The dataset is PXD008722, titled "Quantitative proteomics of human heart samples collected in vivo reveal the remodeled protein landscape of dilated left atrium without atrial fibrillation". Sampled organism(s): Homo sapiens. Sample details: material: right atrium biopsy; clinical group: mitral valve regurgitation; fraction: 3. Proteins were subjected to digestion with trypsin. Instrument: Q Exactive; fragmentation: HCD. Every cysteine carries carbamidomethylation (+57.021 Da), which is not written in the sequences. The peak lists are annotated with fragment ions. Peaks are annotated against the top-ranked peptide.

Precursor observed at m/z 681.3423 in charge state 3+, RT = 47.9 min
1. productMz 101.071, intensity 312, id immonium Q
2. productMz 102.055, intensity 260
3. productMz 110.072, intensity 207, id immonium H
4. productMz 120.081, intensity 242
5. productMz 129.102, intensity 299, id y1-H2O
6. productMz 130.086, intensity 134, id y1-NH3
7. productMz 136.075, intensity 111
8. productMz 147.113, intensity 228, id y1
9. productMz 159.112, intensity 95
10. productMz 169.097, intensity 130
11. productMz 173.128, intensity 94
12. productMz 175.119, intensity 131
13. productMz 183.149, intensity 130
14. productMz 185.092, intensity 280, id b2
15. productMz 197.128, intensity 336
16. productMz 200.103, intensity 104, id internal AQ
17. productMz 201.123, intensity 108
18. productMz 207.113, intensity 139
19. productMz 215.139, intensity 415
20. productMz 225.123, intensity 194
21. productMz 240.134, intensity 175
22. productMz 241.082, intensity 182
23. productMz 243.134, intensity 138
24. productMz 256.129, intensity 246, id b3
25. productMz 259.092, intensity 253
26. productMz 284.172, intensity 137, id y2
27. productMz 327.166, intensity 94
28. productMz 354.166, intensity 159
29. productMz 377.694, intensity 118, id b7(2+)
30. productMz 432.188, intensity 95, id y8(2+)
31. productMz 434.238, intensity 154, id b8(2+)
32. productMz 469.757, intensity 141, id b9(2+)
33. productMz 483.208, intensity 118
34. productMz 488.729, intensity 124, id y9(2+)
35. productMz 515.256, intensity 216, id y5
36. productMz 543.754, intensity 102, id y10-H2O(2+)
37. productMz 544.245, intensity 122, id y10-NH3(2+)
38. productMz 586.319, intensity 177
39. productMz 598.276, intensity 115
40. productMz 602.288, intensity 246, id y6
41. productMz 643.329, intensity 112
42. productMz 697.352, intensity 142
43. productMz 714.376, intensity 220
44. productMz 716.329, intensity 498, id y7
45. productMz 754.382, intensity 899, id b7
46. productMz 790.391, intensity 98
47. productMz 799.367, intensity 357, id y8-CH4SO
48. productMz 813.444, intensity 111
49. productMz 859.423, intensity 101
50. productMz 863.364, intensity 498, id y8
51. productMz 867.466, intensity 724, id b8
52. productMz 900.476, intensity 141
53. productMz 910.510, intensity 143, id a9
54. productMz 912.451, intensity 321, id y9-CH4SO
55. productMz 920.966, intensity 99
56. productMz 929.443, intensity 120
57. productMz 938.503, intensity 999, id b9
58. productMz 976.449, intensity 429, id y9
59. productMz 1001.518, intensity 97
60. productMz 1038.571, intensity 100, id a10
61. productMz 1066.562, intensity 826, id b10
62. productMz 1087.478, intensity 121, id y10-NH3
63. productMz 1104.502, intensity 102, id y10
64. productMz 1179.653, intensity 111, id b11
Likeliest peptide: (ac)-AAAVRQDLAQLM(ox)NSSGSHK
Conf.: very high, 99%
Modifications: acetylation on the N-terminus and oxidation on M12; Calculated mass: 2041.0011 Da; Backbone bonds with an ion: 12 of 18; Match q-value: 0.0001; Source protein: COP9 signalosome complex subunit 4 (COPS4, Q9BT78); Measured neutral mass: 2041.005 Da